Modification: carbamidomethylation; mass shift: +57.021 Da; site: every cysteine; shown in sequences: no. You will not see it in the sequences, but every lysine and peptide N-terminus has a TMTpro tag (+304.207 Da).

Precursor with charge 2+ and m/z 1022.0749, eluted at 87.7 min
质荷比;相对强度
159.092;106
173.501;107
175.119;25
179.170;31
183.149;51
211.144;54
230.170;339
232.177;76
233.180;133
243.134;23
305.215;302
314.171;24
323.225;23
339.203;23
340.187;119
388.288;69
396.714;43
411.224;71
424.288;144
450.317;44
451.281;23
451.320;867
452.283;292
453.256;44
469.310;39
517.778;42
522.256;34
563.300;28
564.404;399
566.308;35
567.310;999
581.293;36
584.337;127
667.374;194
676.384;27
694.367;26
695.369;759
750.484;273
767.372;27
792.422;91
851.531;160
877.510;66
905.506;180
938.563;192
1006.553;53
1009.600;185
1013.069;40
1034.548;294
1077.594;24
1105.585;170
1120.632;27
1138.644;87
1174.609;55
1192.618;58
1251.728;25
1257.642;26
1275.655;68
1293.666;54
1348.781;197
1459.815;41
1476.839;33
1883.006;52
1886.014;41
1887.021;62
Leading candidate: FDQPLEASTWLK [almost certain]
PTMs: only the fixed ones
Precursor error: +0.9 ppm
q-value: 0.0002
Observed mass: 2042.135 Da
Annotated peaks:
immonium W 159.092
internal-PL-CO 183.149
internal-PL 211.144
internal-LE 243.134
cleaved tag 305.215
internal-LEA 314.171
internal-QPL 339.203
internal-PLE 340.187
internal-PLEA 411.224
a_1+ 424.288
y_1+ 451.320
b_1+ 452.283
y_2+ 564.404
b_2+ 567.310
a_3+ 667.374
b_3+ 695.369
y_3+ 750.484
b_4+ 792.422
y_4+ 851.531
a_5+ 877.510
b_5+ 905.506
y_5+ 938.563
a_6+ 1006.553
y_6+ 1009.600
p-H2O++ 1013.069
b_6+ 1034.548
a_7+ 1077.594
b_7+ 1105.585
y_7-H2O+ 1120.632
y_7+ 1138.644
b_8-H2O+ 1174.609
b_8+ 1192.618
y_8+ 1251.728
b_9-H2O+ 1275.655
b_9+ 1293.666
y_9+ 1348.781
y_10-NH3+ 1459.815
y_10+ 1476.839

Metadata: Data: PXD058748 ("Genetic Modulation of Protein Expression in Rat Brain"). Organism: Rattus norvegicus. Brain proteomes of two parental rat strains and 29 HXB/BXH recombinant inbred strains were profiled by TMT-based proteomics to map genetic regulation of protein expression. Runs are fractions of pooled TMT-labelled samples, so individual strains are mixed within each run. Enzymatic digestion was performed using trypsin. MS instrument: Orbitrap Fusion | fragmentation: HCD.